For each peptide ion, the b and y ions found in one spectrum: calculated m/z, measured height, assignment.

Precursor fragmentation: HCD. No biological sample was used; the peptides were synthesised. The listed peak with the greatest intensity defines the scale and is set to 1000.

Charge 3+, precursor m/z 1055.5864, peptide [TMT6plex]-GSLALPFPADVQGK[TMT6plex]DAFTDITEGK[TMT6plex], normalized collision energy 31
'287.192','42' [b1]
'374.224','62' [b2]
'376.276','83' [y1]
'433.297','208' [y2]
'487.308','146' [b3]
'558.345','479' [b4]
'562.340','62' [y3]
'663.387','104' [y4]
'671.429','1000' [b5]
'768.482','21' [b6]
'776.472','250' [y5]
'841.972','42' [y11++]
'870.483','125' [y12++]
'891.498','62' [y6]
'915.550','208' [b7]
'920.540','83' [b14++]
'934.512','62' [y13++]
'978.054','292' [b15++]
'984.046','500' [y14++]
'992.546','104' [y7]
'1013.572','83' [b16++]
'1041.560','146' [y15++]
'1087.107','62' [b17++]
'1125.604','292' [y17++]
'1137.630','42' [b18++]
'1139.615','83' [y8]
'1195.144','208' [b19++]
'1198.667','208' [b10]
'1199.139','42' [y18++]
'1210.652','188' [y9]
'1247.665','958' [y19++]
'1251.686','62' [b20++]
'1304.207','125' [y20++]
'1325.679','62' [y10]
'1339.726','83' [y21++]
'1366.731','83' [b22++]
'1395.242','21' [b23++]
'1396.268','42' [y22++]
'1425.794','21' [b12]
'1439.784','21' [y23++]
'1739.958','21' [y12]

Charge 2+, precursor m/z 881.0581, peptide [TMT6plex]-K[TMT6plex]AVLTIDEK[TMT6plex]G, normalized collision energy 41
'433.297','500' [y2]
'562.340','820' [y3]
'587.428','1000' [b1]
'600.392','180' [b7++]
'658.465','780' [b2]
'677.367','240' [y4]
'757.534','800' [b3]
'790.451','140' [y5]
'870.618','640' [b4]
'891.498','360' [y6]
'971.665','470' [b5]
'1004.583','340' [y7]
'1084.749','200' [b6]
'1103.651','170' [y8]
'1174.688','290' [y9]
'1199.776','900' [b7]
'1328.819','200' [b8]

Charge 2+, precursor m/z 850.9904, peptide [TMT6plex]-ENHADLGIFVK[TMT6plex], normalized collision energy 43
'359.213','720' [b1]
'376.276','880' [y1]
'398.693','230' [b5++]
'455.235','60' [b6++]
'473.256','710' [b2]
'475.344','330' [y2]
'483.746','330' [b7++]
'610.315','650' [b3]
'622.413','490' [y3]
'681.352','240' [b4]
'735.497','80' [y4]
'792.518','290' [y5]
'796.379','1000' [b5]
'905.602','120' [y6]
'909.463','140' [b6]
'966.484','450' [b7]
'1020.629','120' [y7]
'1079.568','120' [b8]

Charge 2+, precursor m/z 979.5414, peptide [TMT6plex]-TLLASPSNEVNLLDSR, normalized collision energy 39
'175.119','90' [y1]
'262.151','1000' [y2]
'331.218','420' [b1]
'377.178','50' [y3]
'444.302','490' [b2]
'490.262','30' [y4]
'557.386','440' [b3]
'603.346','30' [y5]
'628.423','350' [b4]
'715.455','270' [b5]
'717.389','40' [y6]
'816.457','80' [y7]
'899.540','20' [b7]
'945.500','20' [y8]
'1013.583','30' [b8]
'1059.543','10' [y9]
'1142.625','60' [b9]
'1146.575','20' [y10]
'1241.694','20' [b10]
'1243.628','180' [y11]
'1330.660','110' [y12]
'1355.737','20' [b11]
'1401.697','130' [y13]
'1514.781','60' [y14]
'1627.865','30' [y15]
'1696.932','10' [b14]

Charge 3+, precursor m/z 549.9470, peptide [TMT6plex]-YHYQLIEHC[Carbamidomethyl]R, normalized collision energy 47
'175.119','320' [y1]
'236.608','30' [y3++]
'265.650','200' [b2++]
'301.129','30' [y4++]
'335.150','150' [y2]
'347.182','60' [b3++]
'393.234','820' [b1]
'411.211','100' [b4++]
'472.209','240' [y3]
'530.292','1000' [b2]
'601.251','210' [y4]
'693.356','200' [b3]
'714.335','130' [y5]
'821.414','50' [b4]
'827.419','110' [y6]

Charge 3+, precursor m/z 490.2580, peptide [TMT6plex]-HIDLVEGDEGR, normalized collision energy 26
'175.119','10' [y1]
'232.140','110' [y2]
'298.174','670' [b3++]
'331.641','20' [y6++]
'354.716','800' [b4++]
'361.183','170' [y3]
'367.229','120' [b1]
'381.175','40' [y7++]
'404.250','150' [b5++]
'468.771','90' [b6++]
'476.210','60' [y4]
'480.313','40' [b2]
'533.231','570' [y5]
'554.795','10' [b8++]
'595.340','500' [b3]
'662.274','1000' [y6]
'708.424','570' [b4]
'761.342','220' [y7]
'807.493','120' [b5]
'874.427','60' [y8]
'989.453','20' [y9]

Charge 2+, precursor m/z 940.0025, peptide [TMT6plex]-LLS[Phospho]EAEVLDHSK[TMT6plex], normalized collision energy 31
'343.254','630' [b1]
'376.276','760' [y1]
'456.338','300' [b2]
'463.308','350' [y2]
'600.367','1000' [y3]
'715.394','220' [y4]
'828.478','210' [y5]
'927.546','120' [y6]
'1056.589','100' [y7]
'1127.626','110' [y8]
'1164.611','50' [b8]
'1256.668','80' [y9]

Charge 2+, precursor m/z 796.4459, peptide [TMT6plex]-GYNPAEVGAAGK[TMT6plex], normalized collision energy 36
'287.192','220' [b1]
'376.276','200' [y1]
'433.297','350' [y2]
'450.255','360' [b2]
'504.334','310' [y3]
'564.298','1000' [b3]
'575.371','160' [y4]
'632.393','670' [y5]
'661.351','120' [b4]
'731.461','480' [y6]
'732.388','200' [b5]
'860.504','210' [y7]
'861.430','600' [b6]
'931.541','110' [y8]
'960.499','330' [b7]
'1017.520','160' [b8]
'1028.594','770' [y9]
'1088.557','160' [b9]
'1142.637','150' [y10]
'1159.594','130' [b10]
'1216.616','60' [b11]
'1305.700','40' [y11]

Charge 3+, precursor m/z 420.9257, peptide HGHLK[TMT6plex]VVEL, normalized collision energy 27
'132.102','230' [y1]
'166.577','10' [b3++]
'195.088','150' [b2]
'223.119','20' [b4++]
'261.145','70' [y2]
'332.147','120' [b3]
'360.213','30' [y3]
'401.748','810' [b5++]
'445.231','30' [b4]
'451.282','1000' [b6++]
'500.816','660' [b7++]
'565.338','350' [b8++]
'816.539','10' [y5]